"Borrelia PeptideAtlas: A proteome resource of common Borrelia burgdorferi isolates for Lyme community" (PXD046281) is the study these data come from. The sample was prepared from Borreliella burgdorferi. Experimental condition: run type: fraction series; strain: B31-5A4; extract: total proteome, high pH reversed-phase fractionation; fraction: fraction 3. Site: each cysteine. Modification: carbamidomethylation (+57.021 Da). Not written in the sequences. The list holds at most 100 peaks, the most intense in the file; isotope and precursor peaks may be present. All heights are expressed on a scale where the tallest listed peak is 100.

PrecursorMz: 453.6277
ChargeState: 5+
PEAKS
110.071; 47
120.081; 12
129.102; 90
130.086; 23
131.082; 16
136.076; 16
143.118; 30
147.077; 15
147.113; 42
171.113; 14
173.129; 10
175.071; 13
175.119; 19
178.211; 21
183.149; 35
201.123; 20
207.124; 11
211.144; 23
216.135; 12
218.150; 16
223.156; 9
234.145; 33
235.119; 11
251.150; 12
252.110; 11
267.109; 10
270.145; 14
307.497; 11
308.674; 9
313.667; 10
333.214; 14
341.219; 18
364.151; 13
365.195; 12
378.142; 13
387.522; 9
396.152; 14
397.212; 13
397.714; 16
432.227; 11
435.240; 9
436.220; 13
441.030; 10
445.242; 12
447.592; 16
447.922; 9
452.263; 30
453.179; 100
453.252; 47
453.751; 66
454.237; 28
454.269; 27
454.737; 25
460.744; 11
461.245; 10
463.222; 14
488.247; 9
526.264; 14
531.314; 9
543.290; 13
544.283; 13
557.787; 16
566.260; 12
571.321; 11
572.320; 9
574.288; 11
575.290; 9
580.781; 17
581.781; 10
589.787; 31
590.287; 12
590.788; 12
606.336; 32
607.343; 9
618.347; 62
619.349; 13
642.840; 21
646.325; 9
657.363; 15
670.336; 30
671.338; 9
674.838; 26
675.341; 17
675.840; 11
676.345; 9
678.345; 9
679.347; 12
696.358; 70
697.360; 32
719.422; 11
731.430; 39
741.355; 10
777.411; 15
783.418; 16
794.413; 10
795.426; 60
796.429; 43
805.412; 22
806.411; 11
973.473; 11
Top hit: KREETNGTGIEEHIAM[Oxidation]PHAK (confidence 99%)
PTMs: oxidation on M16
Molecular formula: C94H154N30O33S
Theoretical neutral mass: 2263.1015 Da
Precursor error: +0.3 ppm
Annotated peaks: 129.102 y1-18, 110.071 H immonium, 147.113 y1, 606.336 y6-64, 589.787 y10^2, 670.336 y6, 674.838 y12^2, 130.086 y1-17, 642.840 y12-64^2, 201.123 y2-17, 675.341 y12^2 iso1, 580.781 y10-18^2, 557.787 y10-64^2, 783.418 y7, 218.150 y2, 526.264 b4-17, 396.152 int. EEH, 543.290 b4, 378.142 int. EEH-18, 590.287 y10^2 iso1, 590.788 y10^2 iso2, 307.497 y8^3, 460.744 y8^2, 675.840 y12^2 iso2, 973.473 b9, 719.422 y7-64, 741.355 b13^2, 313.667 b5-18^2, 461.245 y8^2 iso1, 435.240 y4-17, 676.345 y12^2 iso3, 671.338 y6 iso1, 607.343 y6-64 iso1, 646.325 y11^2